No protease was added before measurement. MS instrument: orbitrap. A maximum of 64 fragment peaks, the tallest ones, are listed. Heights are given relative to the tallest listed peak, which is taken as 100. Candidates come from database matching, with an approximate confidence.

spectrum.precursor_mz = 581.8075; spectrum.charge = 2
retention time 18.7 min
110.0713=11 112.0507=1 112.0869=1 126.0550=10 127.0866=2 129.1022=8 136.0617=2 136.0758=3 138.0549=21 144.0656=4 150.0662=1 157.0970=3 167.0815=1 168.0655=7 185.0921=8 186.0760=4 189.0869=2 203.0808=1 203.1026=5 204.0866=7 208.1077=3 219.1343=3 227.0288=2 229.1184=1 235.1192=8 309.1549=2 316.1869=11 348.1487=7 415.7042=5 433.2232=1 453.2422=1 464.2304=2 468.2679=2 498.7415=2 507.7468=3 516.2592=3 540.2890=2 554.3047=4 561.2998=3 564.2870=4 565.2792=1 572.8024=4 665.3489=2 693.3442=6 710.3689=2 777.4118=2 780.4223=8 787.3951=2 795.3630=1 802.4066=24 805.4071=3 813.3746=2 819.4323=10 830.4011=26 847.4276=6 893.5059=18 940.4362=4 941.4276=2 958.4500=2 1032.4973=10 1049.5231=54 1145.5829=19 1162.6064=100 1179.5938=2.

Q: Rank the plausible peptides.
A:
1) GPDRRQHPSL, 99%

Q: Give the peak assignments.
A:
110.0713 imm. H
112.0869 imm. R-NH3
127.0866 a2
219.1343 y2
316.1869 y3
415.7042 b7-NH3 2+
453.2422 y4
464.2304 b8-NH3 2+
507.7468 b9-NH3 2+
516.2592 b9 2+
565.2792 b5-NH3
572.8024 precursor-H2O 2+
693.3442 b6-NH3
710.3689 b6
819.4323 a7
830.4011 b7-NH3
847.4276 b7
893.5059 y7
1162.6064 precursor

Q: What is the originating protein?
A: Membrane-associated guanylate kinase, WW and PDZ domain-containing protein 1 (MAGI1, Q96QZ7), residues 1262 to 1271.